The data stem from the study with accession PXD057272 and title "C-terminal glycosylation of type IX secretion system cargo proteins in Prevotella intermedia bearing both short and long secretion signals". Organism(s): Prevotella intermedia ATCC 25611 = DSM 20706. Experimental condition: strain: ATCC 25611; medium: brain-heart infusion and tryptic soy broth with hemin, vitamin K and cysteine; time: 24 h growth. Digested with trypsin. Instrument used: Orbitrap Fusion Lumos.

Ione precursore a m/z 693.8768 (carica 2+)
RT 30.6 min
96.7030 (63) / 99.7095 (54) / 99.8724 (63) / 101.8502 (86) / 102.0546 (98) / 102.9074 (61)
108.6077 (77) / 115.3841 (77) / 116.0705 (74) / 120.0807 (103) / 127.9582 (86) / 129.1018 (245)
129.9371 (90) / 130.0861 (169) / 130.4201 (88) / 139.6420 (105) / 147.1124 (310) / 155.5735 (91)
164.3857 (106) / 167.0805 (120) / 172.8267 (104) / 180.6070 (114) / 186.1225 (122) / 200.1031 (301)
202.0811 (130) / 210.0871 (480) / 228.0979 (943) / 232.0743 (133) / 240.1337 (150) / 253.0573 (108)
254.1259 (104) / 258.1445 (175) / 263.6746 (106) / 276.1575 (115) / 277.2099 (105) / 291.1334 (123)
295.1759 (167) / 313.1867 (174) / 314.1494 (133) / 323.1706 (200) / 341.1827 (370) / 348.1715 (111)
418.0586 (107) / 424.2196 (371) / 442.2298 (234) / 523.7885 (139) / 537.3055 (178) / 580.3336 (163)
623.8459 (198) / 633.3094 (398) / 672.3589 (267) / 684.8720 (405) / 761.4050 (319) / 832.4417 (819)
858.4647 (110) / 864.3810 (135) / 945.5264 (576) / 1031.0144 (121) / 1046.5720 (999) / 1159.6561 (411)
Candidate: (+26.02)-NSLTLAKEEVEK
Match probability: 90%
Calculated monoisotopic mass: 1385.7402 Da
Matched intensity: 70%
Bond coverage: 9 of 11
Protein's organism: Prevotella intermedia
Order taken from the database: E8-V10
Peak identities:
96.7030 (63) <unassigned> / 99.7095 (54) <unassigned> / 99.8724 (63) <unassigned> / 101.8502 (86) <unassigned> / 102.0546 (98) <immonium E> / 102.9074 (61) <unassigned>
108.6077 (77) <unassigned> / 115.3841 (77) <unassigned> / 116.0705 (74) <unassigned> / 120.0807 (103) <unassigned> / 127.9582 (86) <unassigned> / 129.1018 (245) <y1-H2O>
129.9371 (90) <unassigned> / 130.0861 (169) <y1-NH3> / 130.4201 (88) <unassigned> / 139.6420 (105) <unassigned> / 147.1124 (310) <y1> / 155.5735 (91) <unassigned>
164.3857 (106) <unassigned> / 167.0805 (120) <unassigned> / 172.8267 (104) <unassigned> / 180.6070 (114) <unassigned> / 186.1225 (122) <unassigned> / 200.1031 (301) <a2>
202.0811 (130) <unassigned> / 210.0871 (480) <b2-H2O> / 228.0979 (943) <b2> / 232.0743 (133) <unassigned> / 240.1337 (150) <unassigned> / 253.0573 (108) <unassigned>
254.1259 (104) <unassigned> / 258.1445 (175) <y2-H2O> / 263.6746 (106) <unassigned> / 276.1575 (115) <y2> / 277.2099 (105) <unassigned> / 291.1334 (123) <unassigned>
295.1759 (167) <unassigned> / 313.1867 (174) <a3> / 314.1494 (133) <unassigned> / 323.1706 (200) <b3-H2O> / 341.1827 (370) <b3> / 348.1715 (111) <unassigned>
418.0586 (107) <unassigned> / 424.2196 (371) <b4-H2O> / 442.2298 (234) <b4> / 523.7885 (139) <y9^2> / 537.3055 (178) <b5-H2O> / 580.3336 (163) <y10^2>
623.8459 (198) <y11^2> / 633.3094 (398) <y5> / 672.3589 (267) <unassigned> / 684.8720 (405) <prec-H2O^2> / 761.4050 (319) <y6> / 832.4417 (819) <y7>
858.4647 (110) <unassigned> / 864.3810 (135) <unassigned> / 945.5264 (576) <y8> / 1031.0144 (121) <unassigned> / 1046.5720 (999) <y9> / 1159.6561 (411) <y10>